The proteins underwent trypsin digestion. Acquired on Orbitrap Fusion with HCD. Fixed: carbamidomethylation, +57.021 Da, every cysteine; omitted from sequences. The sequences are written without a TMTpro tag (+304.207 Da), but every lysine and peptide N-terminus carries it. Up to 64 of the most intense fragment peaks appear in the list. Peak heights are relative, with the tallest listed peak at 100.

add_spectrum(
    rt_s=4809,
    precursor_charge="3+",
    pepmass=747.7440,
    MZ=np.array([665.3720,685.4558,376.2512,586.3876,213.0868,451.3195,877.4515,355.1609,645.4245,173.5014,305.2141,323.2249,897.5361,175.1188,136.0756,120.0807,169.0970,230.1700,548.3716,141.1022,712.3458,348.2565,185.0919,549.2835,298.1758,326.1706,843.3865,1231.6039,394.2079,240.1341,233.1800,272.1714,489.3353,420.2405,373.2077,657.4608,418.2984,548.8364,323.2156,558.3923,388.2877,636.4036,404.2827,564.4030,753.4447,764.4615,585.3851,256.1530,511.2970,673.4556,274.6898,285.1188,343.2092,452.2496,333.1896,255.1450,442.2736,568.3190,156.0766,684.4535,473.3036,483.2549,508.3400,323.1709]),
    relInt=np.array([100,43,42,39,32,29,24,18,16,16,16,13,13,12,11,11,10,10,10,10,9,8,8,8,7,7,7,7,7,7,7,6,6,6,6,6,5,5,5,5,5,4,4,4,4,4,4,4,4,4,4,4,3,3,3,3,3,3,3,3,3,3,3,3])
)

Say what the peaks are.
141.1022: PA-CO internal
169.0970: PA internal
175.1188: y1
185.0919: PD-CO internal
213.0868: PD internal
240.1341: PAA internal
255.1450: y2-NH3
256.1530: y5²⁺
272.1714: y2
305.2141: tag ion
323.1709: PGPA internal
326.1706: PDI internal
333.1896: y7²⁺
343.2092: y3
348.2565: a1
355.1609: PAAD internal
376.2512: b1
394.2079: PGPAA internal
473.3036: b2
511.2970: y5
558.3923: a3
568.3190: y6
586.3876: b3
657.4608: a4
665.3720: y7
685.4558: b4
877.4515: y9
897.5361: b6
1231.6039: y13

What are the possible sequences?
APLVPDIPAADPDPGPAAPR
Confidence: 0.99

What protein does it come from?
N-terminal EF-hand calcium-binding protein 2 (Necab2, F1LQY6), residues 43 to 62.

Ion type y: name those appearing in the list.
y1, y2, y3, y5, y6, y7, y9 and y13.

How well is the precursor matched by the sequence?
Calc. m/z 747.7448, error -1.1 ppm.

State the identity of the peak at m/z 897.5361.
m/z 897.5361 is due to b6, that is, the first 6 residues (APLVPD), charge 1+.